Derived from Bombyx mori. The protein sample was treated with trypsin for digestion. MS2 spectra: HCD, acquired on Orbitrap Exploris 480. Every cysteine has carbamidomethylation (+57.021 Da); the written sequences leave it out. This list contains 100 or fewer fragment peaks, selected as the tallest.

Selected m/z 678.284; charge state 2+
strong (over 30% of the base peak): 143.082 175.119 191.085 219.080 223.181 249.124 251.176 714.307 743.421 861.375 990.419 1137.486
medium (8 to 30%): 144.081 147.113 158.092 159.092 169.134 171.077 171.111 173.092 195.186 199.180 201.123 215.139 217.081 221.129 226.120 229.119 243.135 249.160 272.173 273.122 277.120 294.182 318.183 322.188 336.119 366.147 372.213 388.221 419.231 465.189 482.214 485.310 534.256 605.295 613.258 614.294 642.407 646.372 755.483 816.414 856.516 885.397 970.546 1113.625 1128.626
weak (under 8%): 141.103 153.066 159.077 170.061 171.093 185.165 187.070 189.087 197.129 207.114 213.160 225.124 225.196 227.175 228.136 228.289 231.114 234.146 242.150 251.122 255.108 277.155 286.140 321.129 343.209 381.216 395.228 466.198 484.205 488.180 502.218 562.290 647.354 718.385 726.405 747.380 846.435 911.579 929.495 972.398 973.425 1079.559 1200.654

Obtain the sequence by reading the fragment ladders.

Precursor (2+) at m/z 678.284: neutral mass 1354.553 Da.

The y series is read from the C-terminus and starts from water plus a proton (19.018):
y1 175.119: +156.101 = R
y2 322.188: +147.069 = F
y3 482.214: +160.026 = C(+57.02)
y4 613.258: +131.044 = M
y5 714.307: +101.049 = T
y6 861.375: +147.068 = F
y7 990.419: +129.044 = E
y8 1137.486: +147.067 = F
Delta mass, final y ion to intact peptide (MH+): 218.07 = perhaps A + M(+15.99), or M + S (order unknown)

From the N-terminus, the b series, with one proton (1.007) as its origin:
b2 219.080: +218.073 = perhaps A + M(+15.99), or M + S (order unknown)
b3 366.147: +147.067 = F

That gives <218.073>FEFTMCFR; these steps do not settle the rest.

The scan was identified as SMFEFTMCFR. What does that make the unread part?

- SM: calculated 218.073, observed 218.073
Its calculated mass is 1354.551 Da, and the precursor gives 1354.553.

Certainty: 99%
Peak identities:
158.092,y1-17
175.119,y1
191.085,a2
219.080,b2
322.188,y2
366.147,b3
465.189,y3-17
482.214,y3
613.258,y4
714.307,y5
861.375,y6
972.398,y7-18
990.419,y7
1137.486,y8